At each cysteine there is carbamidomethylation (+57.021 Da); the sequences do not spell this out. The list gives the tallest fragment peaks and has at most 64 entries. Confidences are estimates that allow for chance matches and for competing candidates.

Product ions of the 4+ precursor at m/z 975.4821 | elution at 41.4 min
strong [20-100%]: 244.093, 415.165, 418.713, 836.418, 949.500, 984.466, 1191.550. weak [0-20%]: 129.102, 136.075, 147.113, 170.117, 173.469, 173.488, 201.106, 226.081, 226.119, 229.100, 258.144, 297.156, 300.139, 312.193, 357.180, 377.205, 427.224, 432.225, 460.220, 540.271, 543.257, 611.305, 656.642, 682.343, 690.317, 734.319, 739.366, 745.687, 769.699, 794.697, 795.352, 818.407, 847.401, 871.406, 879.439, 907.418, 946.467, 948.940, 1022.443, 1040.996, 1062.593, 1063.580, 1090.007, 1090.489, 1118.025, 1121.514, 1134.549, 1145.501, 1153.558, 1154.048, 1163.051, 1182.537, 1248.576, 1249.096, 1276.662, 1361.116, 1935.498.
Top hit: QDLPK(+86.04)DCFIVYQGHHGDVGAPMADVILPGAAYTEK - 0.40 or another sequence or form - 0.60
Neutral mass: 3897.899 Da
Assignments: [(147.113, "y1 +K"), (377.205, "y3 +TE"), (540.271, "y4 +Y"), (611.305, "y5 +A"), (682.343, "y6 +A"), (739.366, "y7 +G"), (836.418, "y8 +P"), (418.713, "y8++"), (949.500, "y9 +L"), (1062.593, "y10 +I"), (1153.558, "y23++"), (244.093, "b2 +QD"), (357.180, "b3 +L"), (1090.489, "b8"), (129.102, "y1-H2O"), (258.144, "y2-H2O"), (818.407, "y8-H2O"), (226.081, "b2-H2O"), (1090.007, "b18-NH3++"), (1118.025, "b19-H2O++"), (1361.116, "b24-NH3++"), (201.106, "int PM-CO"), (226.119, "int GAP"), (229.100, "int PM"), (297.156, "int PGAA"), (300.139, "int APM"), (312.193, "int PK(+86.04)"), (415.165, "int PMAD"), (460.220, "int PGAAY"), (734.319, "int PK(+86.04)DCF"), (847.401, "int PK(+86.04)DCFI"), (136.075, "imm(Y)")]

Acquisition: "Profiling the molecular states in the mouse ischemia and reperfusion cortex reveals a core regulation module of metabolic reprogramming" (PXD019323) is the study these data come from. Sample source (organism): Mus musculus. Protease: trypsin. The mass spectrometer used was Q Exactive Plus, with HCD as the fragmentation method.